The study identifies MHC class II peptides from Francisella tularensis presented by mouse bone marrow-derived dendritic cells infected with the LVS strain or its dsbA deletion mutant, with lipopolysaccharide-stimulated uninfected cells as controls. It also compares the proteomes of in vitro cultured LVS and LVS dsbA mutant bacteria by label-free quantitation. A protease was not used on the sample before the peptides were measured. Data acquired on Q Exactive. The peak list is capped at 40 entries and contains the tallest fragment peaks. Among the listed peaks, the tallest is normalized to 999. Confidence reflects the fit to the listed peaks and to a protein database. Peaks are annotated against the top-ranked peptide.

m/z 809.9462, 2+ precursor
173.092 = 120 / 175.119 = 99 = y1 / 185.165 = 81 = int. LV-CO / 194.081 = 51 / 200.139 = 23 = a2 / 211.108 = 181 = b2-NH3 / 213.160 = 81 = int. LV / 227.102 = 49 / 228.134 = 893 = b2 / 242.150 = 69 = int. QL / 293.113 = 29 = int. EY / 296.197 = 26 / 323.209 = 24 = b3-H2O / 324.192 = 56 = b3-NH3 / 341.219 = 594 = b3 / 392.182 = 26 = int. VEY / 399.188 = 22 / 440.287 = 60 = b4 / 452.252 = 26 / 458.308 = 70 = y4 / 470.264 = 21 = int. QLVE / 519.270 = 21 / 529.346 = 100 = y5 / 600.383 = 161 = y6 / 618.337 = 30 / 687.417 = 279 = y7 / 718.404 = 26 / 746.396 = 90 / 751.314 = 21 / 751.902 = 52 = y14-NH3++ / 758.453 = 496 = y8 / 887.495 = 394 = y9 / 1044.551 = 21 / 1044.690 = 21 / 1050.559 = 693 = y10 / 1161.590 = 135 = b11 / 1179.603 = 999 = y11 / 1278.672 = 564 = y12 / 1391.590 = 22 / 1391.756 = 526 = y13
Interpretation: VQLVEYEASAAGLIR - 0.99
PTMs: none | Error: +3.2 ppm | Matched intensity: 92% | Bonds covered: 11 of 14 | From protein: Dipeptidyl peptidase 3 (Dpp3, Q99KK7) | Location: 684-698 | Species: Mus musculus | Neutral mass: 1617.878 Da | Residues whose order the peaks leave open: V1-Q2, G12-I14